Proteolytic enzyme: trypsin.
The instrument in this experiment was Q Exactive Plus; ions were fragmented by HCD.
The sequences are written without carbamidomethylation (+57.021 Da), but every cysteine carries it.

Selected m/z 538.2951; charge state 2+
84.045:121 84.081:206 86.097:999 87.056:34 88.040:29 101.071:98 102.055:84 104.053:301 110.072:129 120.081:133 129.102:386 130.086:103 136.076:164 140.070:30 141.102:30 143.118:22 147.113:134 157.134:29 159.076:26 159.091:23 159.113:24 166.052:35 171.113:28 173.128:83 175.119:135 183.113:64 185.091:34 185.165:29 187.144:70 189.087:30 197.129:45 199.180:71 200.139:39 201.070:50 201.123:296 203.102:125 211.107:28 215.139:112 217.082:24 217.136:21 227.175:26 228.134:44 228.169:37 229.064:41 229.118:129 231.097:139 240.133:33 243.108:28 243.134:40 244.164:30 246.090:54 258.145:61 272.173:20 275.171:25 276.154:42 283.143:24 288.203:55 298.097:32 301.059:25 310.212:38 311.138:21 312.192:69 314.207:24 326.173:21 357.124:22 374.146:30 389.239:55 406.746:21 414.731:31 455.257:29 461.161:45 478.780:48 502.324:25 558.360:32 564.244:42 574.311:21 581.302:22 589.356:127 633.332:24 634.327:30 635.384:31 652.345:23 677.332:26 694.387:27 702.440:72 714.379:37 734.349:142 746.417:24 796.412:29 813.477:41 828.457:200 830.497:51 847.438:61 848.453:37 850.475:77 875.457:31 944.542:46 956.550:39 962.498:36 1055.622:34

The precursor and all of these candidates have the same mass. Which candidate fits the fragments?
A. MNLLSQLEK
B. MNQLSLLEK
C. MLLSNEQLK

(B)
The counts of b and y ions that match are 6 for A, 10 for B and 2 for C.

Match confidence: 99%
Matched peaks:
86.10 → immonium L/I
129.10 → y1-H2O
104.05 → immonium M
84.08 → immonium K-NH3
147.11 → y1
589.36 → y5
84.05 → immonium E-H2O
130.09 → y1-NH3
101.07 → immonium Q
102.06 → immonium E
702.44 → y6
258.15 → y2-H2O
389.24 → y3
246.09 → b2
830.50 → y7
944.54 → y8
276.15 → y2
229.06 → b2-NH3
813.48 → y7-NH3
87.06 → immonium N
374.15 → b3
502.32 → y4
314.21 → int LSL
357.12 → b3-NH3
406.75 → y7-H2O²⁺